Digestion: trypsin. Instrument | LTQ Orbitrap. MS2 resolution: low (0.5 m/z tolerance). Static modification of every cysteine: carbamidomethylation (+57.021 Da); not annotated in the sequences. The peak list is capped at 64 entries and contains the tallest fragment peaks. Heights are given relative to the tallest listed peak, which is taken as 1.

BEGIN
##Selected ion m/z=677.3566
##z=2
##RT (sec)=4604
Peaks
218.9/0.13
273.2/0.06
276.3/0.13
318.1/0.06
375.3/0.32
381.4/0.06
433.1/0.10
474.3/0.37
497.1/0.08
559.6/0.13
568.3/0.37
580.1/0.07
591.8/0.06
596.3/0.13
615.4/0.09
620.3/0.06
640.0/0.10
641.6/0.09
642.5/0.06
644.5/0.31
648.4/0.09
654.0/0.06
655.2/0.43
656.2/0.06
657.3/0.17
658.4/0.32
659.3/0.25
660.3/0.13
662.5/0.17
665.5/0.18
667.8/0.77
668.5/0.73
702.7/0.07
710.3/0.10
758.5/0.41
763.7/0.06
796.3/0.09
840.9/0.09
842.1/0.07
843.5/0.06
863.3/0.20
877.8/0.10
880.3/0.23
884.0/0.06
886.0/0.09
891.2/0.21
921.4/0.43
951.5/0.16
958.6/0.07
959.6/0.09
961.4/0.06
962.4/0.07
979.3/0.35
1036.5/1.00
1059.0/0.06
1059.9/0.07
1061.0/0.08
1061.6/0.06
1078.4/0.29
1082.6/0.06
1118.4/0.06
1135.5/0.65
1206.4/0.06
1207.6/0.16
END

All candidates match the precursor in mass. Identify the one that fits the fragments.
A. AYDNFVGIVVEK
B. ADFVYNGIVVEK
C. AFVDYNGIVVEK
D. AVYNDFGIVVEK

Option C. b and y ion matches: 10 for A, 14 for B, 19 for C and 10 for D.

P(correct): 0.99
Peak annotations: y9 (1036.5), parent-H2O++ (668.5), y10 (1135.5), y8 (921.4), y7 (758.5), y4 (474.3), y10++ or a5 (568.3), b9 (979.3), y3 (375.3), y6 (644.5), b10 (1078.4), b8 (880.3), b8-NH3 (863.3), b11 (1207.6), a9 (951.5), b5 (596.3), b2 (218.9), y2 (276.3), b4 (433.1), b6 (710.3), b9-NH3 (962.4), b3 (318.1), b9-H2O (961.4), y10-NH3 (1118.4), b10-NH3 (1061.6)